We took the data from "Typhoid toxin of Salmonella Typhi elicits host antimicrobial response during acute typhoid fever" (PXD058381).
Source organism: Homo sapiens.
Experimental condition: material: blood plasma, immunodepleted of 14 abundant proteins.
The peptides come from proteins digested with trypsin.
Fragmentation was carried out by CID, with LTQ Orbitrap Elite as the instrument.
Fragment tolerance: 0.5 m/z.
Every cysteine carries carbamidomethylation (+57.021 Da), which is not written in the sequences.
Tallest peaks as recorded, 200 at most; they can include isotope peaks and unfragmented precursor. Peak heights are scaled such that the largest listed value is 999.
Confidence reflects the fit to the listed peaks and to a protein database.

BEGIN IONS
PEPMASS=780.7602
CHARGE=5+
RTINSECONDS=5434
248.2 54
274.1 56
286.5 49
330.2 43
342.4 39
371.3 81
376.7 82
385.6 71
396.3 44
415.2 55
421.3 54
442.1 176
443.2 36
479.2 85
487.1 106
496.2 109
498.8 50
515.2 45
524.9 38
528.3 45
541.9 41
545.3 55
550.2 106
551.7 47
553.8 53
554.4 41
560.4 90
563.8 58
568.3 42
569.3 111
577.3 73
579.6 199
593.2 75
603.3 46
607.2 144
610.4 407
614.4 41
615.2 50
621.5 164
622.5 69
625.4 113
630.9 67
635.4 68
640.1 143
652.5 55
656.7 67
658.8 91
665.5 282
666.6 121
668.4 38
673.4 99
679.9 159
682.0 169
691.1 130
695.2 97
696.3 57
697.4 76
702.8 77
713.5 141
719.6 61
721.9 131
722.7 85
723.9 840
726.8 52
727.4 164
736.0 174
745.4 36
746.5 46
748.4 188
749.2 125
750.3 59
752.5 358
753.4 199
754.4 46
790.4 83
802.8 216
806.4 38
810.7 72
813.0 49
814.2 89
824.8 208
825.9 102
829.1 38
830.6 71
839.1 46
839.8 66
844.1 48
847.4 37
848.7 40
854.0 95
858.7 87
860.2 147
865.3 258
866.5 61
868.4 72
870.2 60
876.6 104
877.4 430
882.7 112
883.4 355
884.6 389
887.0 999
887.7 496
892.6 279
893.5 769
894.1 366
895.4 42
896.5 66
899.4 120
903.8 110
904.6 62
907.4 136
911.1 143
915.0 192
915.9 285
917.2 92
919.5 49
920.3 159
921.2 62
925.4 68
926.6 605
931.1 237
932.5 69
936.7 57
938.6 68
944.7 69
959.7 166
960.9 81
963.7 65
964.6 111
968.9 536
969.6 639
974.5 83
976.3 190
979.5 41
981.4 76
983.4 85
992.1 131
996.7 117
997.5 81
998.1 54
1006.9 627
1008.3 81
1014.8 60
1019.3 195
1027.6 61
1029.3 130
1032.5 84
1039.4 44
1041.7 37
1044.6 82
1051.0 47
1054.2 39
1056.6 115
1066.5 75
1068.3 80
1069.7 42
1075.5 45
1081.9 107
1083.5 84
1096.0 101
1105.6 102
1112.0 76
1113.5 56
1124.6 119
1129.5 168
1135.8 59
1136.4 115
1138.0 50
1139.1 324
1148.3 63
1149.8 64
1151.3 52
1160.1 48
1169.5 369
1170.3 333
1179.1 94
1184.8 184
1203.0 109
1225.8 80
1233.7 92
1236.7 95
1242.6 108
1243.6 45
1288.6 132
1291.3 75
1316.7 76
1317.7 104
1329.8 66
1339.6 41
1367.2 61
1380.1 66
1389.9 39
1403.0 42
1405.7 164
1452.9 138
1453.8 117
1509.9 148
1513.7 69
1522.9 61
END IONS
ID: LCFFPFVENGHSESSGQTHLEGDTVQIICNTGYR
Estimated probability: 0.90
Modified residues: only the fixed ones; Precursor mass error: -0.8 ppm; Order taken from the database: L1-C2, F6-D23, T24-V25, I28-C29, G32-R34
What each peak is: b24 3+ or b7-H2O 893.5, b27 3+ 1006.9, b26 3+ 968.9, y5 610.4, b31 3+ 1169.5, y7 883.4, b5 665.5, b26 2+ 1452.9, b23 2+ 1288.6, b5 isotope 666.6, y9 1124.6, y8 996.7, y4 496.2, y19 2+ or b19 2+ 1081.9, y8 isotope 997.5, b2 274.1, b3 421.3, b4 568.3